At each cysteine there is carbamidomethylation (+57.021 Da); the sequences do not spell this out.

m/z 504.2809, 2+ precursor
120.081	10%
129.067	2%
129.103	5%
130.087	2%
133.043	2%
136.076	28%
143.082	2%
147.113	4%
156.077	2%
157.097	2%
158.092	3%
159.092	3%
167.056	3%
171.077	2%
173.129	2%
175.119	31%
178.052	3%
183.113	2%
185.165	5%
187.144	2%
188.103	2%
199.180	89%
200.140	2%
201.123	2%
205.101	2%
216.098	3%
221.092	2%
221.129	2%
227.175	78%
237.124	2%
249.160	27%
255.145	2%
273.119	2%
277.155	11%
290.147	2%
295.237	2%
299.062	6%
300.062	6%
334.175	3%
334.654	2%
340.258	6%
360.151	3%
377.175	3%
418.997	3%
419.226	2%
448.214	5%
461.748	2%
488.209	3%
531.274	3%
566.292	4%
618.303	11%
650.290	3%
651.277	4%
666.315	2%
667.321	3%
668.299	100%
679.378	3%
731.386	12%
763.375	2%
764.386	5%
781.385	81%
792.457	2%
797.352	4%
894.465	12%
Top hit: LLIYGASN(+0.98)R
Assignment confidence: firm
Mods: deamidation on N8 | Molecular formula: C45H74N12O14 | Theoretical neutral mass: 1006.5447 Da | Mass error: +2.5 ppm | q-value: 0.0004 | Measured neutral mass: 1006.547 Da
Peak assignments:
m/z 129.07: int. GA
m/z 136.08: immonium Y
m/z 158.09: y1-17
m/z 175.12: y1
m/z 199.18: a2
m/z 216.10: y4-17^2
m/z 221.09: int. YG
m/z 227.18: b2
m/z 249.16: int. IY-28
m/z 273.12: y2-17
m/z 277.16: int. IY
m/z 290.15: y2
m/z 334.18: int. IYG
m/z 334.65: y6^2
m/z 340.26: b3
m/z 360.15: y3-17
m/z 377.18: y3
m/z 448.21: y4
m/z 488.21: y5-17
m/z 650.29: y6-18
m/z 651.28: y6-17
m/z 668.30: y6
m/z 763.38: y7-18
m/z 781.39: y7
m/z 894.47: y8

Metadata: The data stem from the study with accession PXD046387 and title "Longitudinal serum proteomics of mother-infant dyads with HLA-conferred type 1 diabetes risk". Source organism: Homo sapiens. Conditions of this sample: material: cord blood serum; clinical group: HLA-conferred type 1 diabetes risk; time: birth. The proteins had been digested by trypsin. Note that the data were acquired on Q Exactive HF with HCD fragmentation.